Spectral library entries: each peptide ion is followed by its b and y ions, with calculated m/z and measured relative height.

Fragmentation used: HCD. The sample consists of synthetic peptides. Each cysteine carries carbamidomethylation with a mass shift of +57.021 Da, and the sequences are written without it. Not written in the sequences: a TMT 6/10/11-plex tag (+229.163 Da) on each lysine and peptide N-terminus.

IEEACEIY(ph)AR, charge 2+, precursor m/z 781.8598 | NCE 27
m=175.119 h=79 "y1"
m=246.156 h=26 "y2"
m=343.254 h=100 "b1"
m=472.297 h=67 "b2"
m=489.186 h=24 "y3"
m=601.339 h=64 "b3"
m=602.270 h=57 "y4"
m=672.377 h=46 "b4"
m=731.312 h=17 "y5"
m=832.407 h=20 "b5"
m=891.343 h=26 "y6"
m=961.450 h=80 "b6"
m=962.380 h=58 "y7"
m=1074.534 h=42 "b7"
m=1091.423 h=21 "y8"
m=1220.465 h=40 "y9"
m=1317.564 h=13 "b8"
m=1388.601 h=33 "b9"

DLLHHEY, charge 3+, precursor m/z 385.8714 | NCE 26
m=182.081 h=29 "y1"
m=311.124 h=1 "y2"
m=345.197 h=64 "b1"
m=349.666 h=3 "y5^2"
m=354.716 h=8 "b4^2"
m=406.208 h=3 "y6^2"
m=423.245 h=39 "b5^2"
m=448.183 h=20 "y3"
m=458.281 h=100 "b2"
m=487.766 h=44 "b6^2"
m=571.365 h=51 "b3"
m=585.242 h=29 "y4"
m=698.326 h=3 "y5"
m=708.424 h=85 "b4"

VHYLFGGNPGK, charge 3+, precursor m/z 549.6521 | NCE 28
m=233.652 h=2 "b2^2"
m=265.679 h=87 "y3^2"
m=315.184 h=35 "b3^2"
m=322.700 h=6 "y4^2"
m=329.239 h=3 "b1"
m=371.726 h=40 "b4^2"
m=376.276 h=7 "y1"
m=433.297 h=23 "y2"
m=445.260 h=20 "b5^2"
m=453.256 h=3 "y7^2"
m=466.298 h=23 "b2"
m=473.771 h=16 "b6^2"
m=502.282 h=24 "b7^2"
m=530.350 h=100 "y3"
m=559.303 h=47 "b8^2"
m=607.830 h=2 "b9^2"
m=629.361 h=22 "b3"
m=644.393 h=6 "y4"
m=701.414 h=8 "y5"
m=742.445 h=25 "b4"
m=758.436 h=18 "y6"
m=889.513 h=8 "b5"
m=905.504 h=10 "y7"
m=946.535 h=3 "b6"
m=1003.556 h=7 "b7"
m=1117.599 h=16 "b8"

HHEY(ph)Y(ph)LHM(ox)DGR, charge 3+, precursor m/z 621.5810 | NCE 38
m=175.119 h=14 "y1"
m=232.140 h=100 "y2"
m=252.648 h=16 "b2^2"
m=316.134 h=8 "y5^2"
m=317.169 h=31 "b3^2"
m=347.167 h=19 "y3"
m=367.229 h=52 "b1"
m=438.684 h=63 "b4^2"
m=494.203 h=16 "y4"
m=504.288 h=27 "b2"
m=560.199 h=58 "b5^2"
m=616.741 h=8 "b6^2"
m=631.262 h=17 "y5"
m=633.331 h=12 "b3"
m=685.270 h=7 "b7^2"
m=748.757 h=5 "y10^2"
m=876.360 h=6 "b4"
m=1119.390 h=8 "b5"
m=1232.474 h=12 "b6"

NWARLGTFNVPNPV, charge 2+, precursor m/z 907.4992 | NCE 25
m=215.139 h=60 "y2"
m=329.182 h=3 "y3"
m=344.213 h=6 "b1"
m=426.235 h=59 "y4"
m=525.303 h=5 "y5"
m=530.292 h=4 "b2"
m=601.330 h=2 "b3"
m=645.351 h=13 "b9^2"
m=694.885 h=43 "b10^2"
m=743.412 h=17 "b11^2"
m=757.431 h=2 "b4"
m=800.433 h=100 "b12^2"
m=848.960 h=8 "b13^2"
m=870.515 h=3 "b5"
m=1175.652 h=3 "b8"
m=1213.669 h=2 "y11"
m=1284.706 h=2 "y12"
m=1289.695 h=5 "b9"
m=1388.764 h=44 "b10"
m=1470.785 h=4 "y13"
m=1599.859 h=11 "b12"